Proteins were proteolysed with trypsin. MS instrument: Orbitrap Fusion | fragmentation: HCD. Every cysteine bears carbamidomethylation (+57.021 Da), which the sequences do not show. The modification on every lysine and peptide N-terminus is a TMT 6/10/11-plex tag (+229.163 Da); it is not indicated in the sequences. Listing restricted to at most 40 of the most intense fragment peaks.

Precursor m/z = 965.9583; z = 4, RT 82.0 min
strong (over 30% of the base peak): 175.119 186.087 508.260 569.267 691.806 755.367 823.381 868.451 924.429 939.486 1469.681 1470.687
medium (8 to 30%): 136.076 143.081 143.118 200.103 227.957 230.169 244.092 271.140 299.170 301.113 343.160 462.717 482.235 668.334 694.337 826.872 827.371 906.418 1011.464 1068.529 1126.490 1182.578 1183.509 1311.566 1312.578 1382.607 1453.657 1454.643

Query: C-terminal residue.
Arginine (R).

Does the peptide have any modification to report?
No modifications to list.

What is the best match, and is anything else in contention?
1. YDWETSDGQAAQAVGQLNDIGTENEAISVSGSYR	very strong, 99%

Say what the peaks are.
y7	755.367
b4	823.381
y5	569.267
int GQ	186.087
b5	924.429
y8	868.451
y1	175.119
y9	939.486
b2	508.260
y14 iso1	1470.687
y14	1469.681
b7	1126.490
b3	694.337
int QAA	271.140
y6	668.334
y4	482.235
int QA	200.103
b9 iso1	1312.578
y11	1182.578
y10	1068.529
intact tag	230.169
b6	1011.464
b9	1311.566
immonium Y	136.076
b10	1382.607
int AA	143.081
int LND	343.160
int QAV	299.170
b8	1183.509
int EN	244.092
y17++	906.418
int DGQ	301.113

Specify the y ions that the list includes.
y1, y4, y5, y6, y7, y8, y9, y10, y11, y14 and y17.